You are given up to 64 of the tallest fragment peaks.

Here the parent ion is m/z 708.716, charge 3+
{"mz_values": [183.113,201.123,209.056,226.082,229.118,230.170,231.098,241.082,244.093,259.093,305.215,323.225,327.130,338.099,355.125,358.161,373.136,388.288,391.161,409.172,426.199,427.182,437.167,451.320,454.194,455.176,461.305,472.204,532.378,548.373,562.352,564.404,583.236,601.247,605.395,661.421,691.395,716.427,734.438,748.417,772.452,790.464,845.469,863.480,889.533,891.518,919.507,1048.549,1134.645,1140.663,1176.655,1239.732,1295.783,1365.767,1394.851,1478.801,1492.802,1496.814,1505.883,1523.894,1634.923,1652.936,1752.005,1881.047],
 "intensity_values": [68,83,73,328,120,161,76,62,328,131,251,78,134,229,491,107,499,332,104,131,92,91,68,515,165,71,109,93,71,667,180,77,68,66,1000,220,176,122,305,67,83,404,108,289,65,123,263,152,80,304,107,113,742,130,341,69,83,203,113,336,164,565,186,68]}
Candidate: ENEVEEVK[TMTpro]EEGPK[TMTpro] (0.99)
Calculated mass: 2123.1243 Da
Protein: SERPINE1 mRNA-binding protein 1 (Serbp1, Q6AXS5)
Species: Rattus norvegicus
Measured neutral mass: 2123.126 Da
Residues the ladder does not order: E1-N2
Ion assignments: int. EV-CO 201.12 | b(2)-H2O 226.08 | int. EV 229.12 | int. EE-CO 231.10 | int. EE-H2O 241.08 | b(2) 244.09 | int. EE 259.09 | intact tag 305.22 | b(3)-H2O 355.13 | int. EVE 358.16 | b(3) 373.14 | y(1) 451.32 | b(4)-H2O 454.19 | b(4)-NH3 455.18 | b(4) 472.20 | int. VK[TMTpro] 532.38 | y(2) 548.37 | int. K[TMTpro]E 562.35 | b(5)-H2O 583.24 | b(5) 601.25 | y(3) 605.40 | int. EVK[TMTpro] 661.42 | int. K[TMTpro]EE 691.40 | y(4)-H2O 716.43 | y(4) 734.44 | int. K[TMTpro]EEG 748.42 | int. EEVK[TMTpro] 790.46 | y(5)-H2O 845.47 | y(5) 863.48 | y(6) 1295.78 | y(7) 1394.85 | y(8)-H2O 1505.88 | y(8) 1523.89 | y(9)-H2O 1634.92 | y(9) 1652.94 | y(10) 1752.01 | y(11) 1881.05

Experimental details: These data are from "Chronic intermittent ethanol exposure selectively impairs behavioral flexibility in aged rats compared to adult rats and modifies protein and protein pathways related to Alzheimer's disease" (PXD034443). Sample: Rattus norvegicus. The sample was digested using trypsin. Acquisition instrument: Q Exactive HF.